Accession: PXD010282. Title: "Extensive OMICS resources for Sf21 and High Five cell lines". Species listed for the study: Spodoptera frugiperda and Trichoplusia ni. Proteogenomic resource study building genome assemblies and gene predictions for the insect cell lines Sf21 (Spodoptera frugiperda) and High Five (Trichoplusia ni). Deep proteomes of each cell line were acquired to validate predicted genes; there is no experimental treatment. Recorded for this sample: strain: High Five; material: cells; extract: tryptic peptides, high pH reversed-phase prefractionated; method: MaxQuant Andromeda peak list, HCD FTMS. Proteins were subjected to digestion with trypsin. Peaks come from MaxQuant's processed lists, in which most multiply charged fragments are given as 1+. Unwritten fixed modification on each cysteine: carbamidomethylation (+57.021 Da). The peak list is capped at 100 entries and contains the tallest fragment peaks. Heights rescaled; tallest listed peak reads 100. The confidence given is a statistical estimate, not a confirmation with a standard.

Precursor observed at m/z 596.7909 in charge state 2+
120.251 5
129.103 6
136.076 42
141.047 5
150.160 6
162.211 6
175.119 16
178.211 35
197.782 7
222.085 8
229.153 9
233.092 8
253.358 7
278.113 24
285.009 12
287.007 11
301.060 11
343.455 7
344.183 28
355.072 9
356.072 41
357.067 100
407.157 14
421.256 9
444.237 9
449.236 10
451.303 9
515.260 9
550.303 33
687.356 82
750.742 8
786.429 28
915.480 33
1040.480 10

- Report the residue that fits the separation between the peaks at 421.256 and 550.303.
  With a residue mass of 129.043, glutamate (E) matches the gap of 129.047.

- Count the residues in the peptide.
  9 residues long.

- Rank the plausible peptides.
  YNEVHEFVR, 99%

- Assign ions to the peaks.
  136.076 [imm Y], 175.119 [y1], 278.113 [b2], 344.183 [y5 2+], 407.157 [b3], 421.256 [y3], 449.236 [y7-H2O 2+], 515.260 [y8 2+], 550.303 [y4], 687.356 [y5], 786.429 [y6]

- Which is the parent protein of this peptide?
  UBX domain-containing protein 6 isoform X1 (LOC113499144, A0A7E5W434, Trichoplusia ni), residues 366 to 374.

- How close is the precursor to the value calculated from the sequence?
  From the calculated m/z, 596.7909, an error of 0.0 ppm follows.